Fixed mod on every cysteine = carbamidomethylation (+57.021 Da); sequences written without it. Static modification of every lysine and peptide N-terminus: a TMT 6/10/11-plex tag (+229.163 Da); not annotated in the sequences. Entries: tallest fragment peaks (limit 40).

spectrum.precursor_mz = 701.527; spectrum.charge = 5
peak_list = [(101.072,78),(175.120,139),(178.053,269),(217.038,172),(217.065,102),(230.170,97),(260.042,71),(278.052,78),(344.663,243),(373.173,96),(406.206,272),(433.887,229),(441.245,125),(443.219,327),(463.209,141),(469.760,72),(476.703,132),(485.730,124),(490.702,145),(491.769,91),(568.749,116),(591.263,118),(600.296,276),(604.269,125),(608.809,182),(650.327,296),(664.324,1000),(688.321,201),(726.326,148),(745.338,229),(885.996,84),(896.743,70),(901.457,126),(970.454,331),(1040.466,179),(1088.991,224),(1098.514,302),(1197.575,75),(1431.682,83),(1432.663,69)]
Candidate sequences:
1. RAEASHTCGQPPEDFCPHVGAPGAGPQCQR (99%)
Molecular formula: C142[13C]4H224N47[15N]O47S3 | Calculated monoisotopic mass: 3502.5880 Da | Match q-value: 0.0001 | Measured neutral mass: 3502.599 Da | Stretches of unproven order: R1-H6, C8-G9, P12-C16, P17-H18, G20-A21, P22-G23, C28-Q29
Assignments:
b10^2+: 664.324
y9: 970.454
b10^3+: 443.219
y11: 1098.514
b9^2+: 600.296
y5^2+: 344.663
y6: 745.338
y20^2+: 1088.991
y5: 688.321
y19^2+: 1040.466
y20^3+: 726.326
y3: 463.209
y1: 175.120
b6^2+: 441.245
y9^2+: 485.730
y4: 591.263
whole tag: 230.170
y6^2+: 373.173
b7^2+: 491.769
y14: 1431.682
imm Q: 101.072
y12: 1197.575
b23^3+: 896.743

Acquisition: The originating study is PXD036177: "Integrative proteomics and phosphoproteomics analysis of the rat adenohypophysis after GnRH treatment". Derived from Rattus norvegicus. Sample details: material: adenohypophysis; multiplexed conditions: negative control and GnRH (gonadorelin) treated. Peptides were produced with trypsin as the protease. MS instrument: Q Exactive HF | fragmentation: HCD.